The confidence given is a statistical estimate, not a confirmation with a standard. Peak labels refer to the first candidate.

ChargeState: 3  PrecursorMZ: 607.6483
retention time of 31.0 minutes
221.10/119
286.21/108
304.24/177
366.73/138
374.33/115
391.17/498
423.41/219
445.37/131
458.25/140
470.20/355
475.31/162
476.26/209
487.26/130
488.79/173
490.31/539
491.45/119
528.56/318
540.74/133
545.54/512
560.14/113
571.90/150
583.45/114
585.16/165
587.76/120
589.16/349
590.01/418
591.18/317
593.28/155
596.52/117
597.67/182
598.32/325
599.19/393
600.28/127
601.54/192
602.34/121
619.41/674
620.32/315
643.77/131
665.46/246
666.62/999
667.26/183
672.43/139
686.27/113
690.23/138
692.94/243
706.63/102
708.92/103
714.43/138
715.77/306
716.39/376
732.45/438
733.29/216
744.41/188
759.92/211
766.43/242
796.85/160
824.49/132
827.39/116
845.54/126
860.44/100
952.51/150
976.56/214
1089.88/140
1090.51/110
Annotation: 286.21 -> y2-H2O, 304.24 -> y2, 366.73 -> y6(2+), 391.17 -> y3, 423.41 -> y7(2+) or b7-H2O(2+), 488.79 -> b8(2+), 490.31 -> y4, 491.45 -> y4 M+1, 528.56 -> y9(2+), 545.54 -> b9(2+), 619.41 -> y5, 620.32 -> y5 M+1, 666.62 -> b11(2+), 714.43 -> y6-H2O, 715.77 -> b12(2+), 732.45 -> y6, 733.29 -> y6 M+1, 766.43 -> b6, 845.54 -> y7, 860.44 -> y14(2+), 976.56 -> b8
Sequences that fit:
* TKN[+0.9840]EEYPLLIEVSER (fairly high, 90%)
Modifications: deamidation on N3
Formula: C80H129N19O29
Theoretical neutral mass: 1819.9204 Da
Precursor mass error: +1.5 ppm
Backbone bonds with an ion: 8 of 14
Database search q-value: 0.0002
Measured neutral mass: 1819.923 Da

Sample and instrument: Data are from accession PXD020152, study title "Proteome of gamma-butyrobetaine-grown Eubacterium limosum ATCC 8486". Organism: Eubacterium limosum. Conditions of this sample: strain: ATCC 8486; genome: CP019962.1; material: cells; treatment: gamma-butyrobetaine as growth substrate; dose: 50 mM; medium: defined anaerobic low salt medium. The protease here was trypsin. Tandem mass spectra were obtained on Orbitrap Fusion. Fragments were measured at unit resolution, so match them within 0.5 m/z.